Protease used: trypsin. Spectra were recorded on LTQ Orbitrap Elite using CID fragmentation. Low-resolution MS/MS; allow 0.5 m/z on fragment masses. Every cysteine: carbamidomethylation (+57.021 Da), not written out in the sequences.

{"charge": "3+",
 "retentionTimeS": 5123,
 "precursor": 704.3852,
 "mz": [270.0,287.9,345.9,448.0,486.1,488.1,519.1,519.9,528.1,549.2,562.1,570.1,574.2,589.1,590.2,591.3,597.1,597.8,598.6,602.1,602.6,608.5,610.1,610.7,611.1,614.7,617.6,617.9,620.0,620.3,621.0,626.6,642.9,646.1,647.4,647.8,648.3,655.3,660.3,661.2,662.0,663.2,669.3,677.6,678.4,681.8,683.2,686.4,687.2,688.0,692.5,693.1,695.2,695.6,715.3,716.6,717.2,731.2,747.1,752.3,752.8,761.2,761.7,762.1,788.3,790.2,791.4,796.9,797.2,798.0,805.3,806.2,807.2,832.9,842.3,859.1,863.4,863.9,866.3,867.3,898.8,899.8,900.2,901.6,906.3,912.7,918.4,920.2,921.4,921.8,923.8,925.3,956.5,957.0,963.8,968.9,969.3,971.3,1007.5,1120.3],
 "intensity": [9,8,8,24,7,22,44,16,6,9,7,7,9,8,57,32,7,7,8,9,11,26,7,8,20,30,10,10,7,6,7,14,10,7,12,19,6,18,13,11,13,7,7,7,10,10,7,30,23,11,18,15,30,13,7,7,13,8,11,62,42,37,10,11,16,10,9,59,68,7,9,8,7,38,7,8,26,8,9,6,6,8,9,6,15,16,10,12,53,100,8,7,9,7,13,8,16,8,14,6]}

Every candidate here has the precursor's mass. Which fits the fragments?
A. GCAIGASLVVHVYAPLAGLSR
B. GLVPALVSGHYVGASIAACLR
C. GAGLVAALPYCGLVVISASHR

Answer: B

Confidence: 99%
Fragment assignments: 921.8 is y(18)++ | 797.2 is b(17)++ | 752.3 is b(16)-H2O++ | 590.2 is y(5) | 519.1 is y(4) | 832.9 is b(18)++ | 761.2 is b(16)++ | 448.0 is y(3) | 647.8 is y(19)+++ | 912.7 is b(19)++ or y(18)-H2O++ | 519.9 is y(4) isotope | 790.2 is y(7) | 918.4 is y(9) | 270.0 is b(3) | 968.9 is b(20)++ | 287.9 is y(2) | 731.2 is y(14)++